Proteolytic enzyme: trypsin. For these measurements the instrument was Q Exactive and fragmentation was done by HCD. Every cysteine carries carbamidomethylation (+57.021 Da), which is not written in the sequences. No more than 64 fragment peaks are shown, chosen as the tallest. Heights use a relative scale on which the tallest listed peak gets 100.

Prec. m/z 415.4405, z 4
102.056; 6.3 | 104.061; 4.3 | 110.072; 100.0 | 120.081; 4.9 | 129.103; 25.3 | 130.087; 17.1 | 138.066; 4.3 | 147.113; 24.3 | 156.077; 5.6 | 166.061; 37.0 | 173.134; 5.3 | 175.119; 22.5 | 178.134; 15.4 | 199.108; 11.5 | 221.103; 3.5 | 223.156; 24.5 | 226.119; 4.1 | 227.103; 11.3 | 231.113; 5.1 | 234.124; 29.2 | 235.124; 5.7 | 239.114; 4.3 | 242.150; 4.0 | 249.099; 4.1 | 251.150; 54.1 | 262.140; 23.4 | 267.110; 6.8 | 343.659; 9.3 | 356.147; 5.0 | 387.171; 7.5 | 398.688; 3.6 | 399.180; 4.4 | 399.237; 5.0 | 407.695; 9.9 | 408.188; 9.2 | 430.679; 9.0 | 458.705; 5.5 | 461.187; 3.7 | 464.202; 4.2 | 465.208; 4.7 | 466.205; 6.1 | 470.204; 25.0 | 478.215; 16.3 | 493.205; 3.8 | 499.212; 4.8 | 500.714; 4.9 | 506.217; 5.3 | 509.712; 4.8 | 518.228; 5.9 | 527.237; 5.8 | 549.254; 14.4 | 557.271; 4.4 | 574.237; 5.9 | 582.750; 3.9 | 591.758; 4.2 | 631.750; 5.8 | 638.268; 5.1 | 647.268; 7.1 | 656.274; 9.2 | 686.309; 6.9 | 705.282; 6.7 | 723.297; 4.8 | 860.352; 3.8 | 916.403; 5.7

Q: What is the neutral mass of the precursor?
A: It comes to 1657.733 Da, via (m/z − 1.00728) × 4.

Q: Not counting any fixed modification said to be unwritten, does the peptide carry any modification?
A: No, none to report.

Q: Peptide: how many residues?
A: 14 amino acid residues.

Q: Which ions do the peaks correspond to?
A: 102.056 (imm(E)); 110.072 (imm(H)); 129.103 (y1-H2O); 130.087 (y1-NH3); 147.113 (y1); 199.108 (PE-CO internal); 221.103 (HT-H2O internal); 223.156 (a2); 227.103 (PE internal); 239.114 (HT internal); 249.099 (EH-H2O internal); 251.150 (b2); 262.140 (y2); 267.110 (EH internal); 343.659 (y6++); 356.147 (PEE internal); 387.171 (y13++++); 399.180 (y7-H2O++); 458.705 (y8++); 461.187 (y4-NH3); 470.204 (y12+++); 478.215 (y4); 493.205 (HPEE internal); 518.228 (y9-H2O++); 527.237 (y9++); 549.254 (y5); 582.750 (y10-H2O++); 591.758 (y10++); 647.268 (y11-H2O++); 656.274 (y11++); 686.309 (y6); 723.297 (PEEHTE internal); 916.403 (y8)

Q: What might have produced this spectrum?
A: LHPEEHTEHASEDK (99%)